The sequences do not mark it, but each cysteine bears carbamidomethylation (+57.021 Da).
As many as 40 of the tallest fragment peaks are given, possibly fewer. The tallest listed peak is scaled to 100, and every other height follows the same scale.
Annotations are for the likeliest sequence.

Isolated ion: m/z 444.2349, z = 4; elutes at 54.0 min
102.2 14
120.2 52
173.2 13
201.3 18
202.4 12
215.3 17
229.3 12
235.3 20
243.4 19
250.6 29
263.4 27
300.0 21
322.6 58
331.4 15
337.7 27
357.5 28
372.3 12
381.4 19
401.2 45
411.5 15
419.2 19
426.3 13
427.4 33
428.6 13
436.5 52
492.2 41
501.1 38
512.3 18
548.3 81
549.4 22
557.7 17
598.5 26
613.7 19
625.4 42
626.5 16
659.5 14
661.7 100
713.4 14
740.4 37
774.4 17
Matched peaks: 774.4 y6 | 322.6 b7²⁺ | 501.1 b11²⁺ | 331.4 y5²⁺ or y2 | 713.4 b15-H2O²⁺ or a8
Ranking:
#1 NSGSAARPSTAIGLCRR | 0.75
Precursor neutral mass: 1772.910 Da

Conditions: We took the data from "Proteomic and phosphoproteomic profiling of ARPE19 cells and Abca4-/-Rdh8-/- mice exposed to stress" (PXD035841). The study's record names Homo sapiens and Mus musculus. The study examines proteomic and phosphoproteomic changes caused by stress and modulated by phosphodiesterase inhibitors, using SILAC-labelled ARPE19 cells and retinas of light-sensitive Abca4/Rdh8 double-knockout mice. Mouse retinas were compared after bright-light stress versus unstressed controls, and after inhibitor versus vehicle treatment. The runs here are label-free retina proteome runs from one apparent group. The sample: genotype: Abca4-/-Rdh8-/- double knockout; material: retina. Digest: trypsin. For these measurements the instrument was Orbitrap Fusion Lumos and fragmentation was done by HCD. Expect fragment mass errors of up to 0.5 m/z.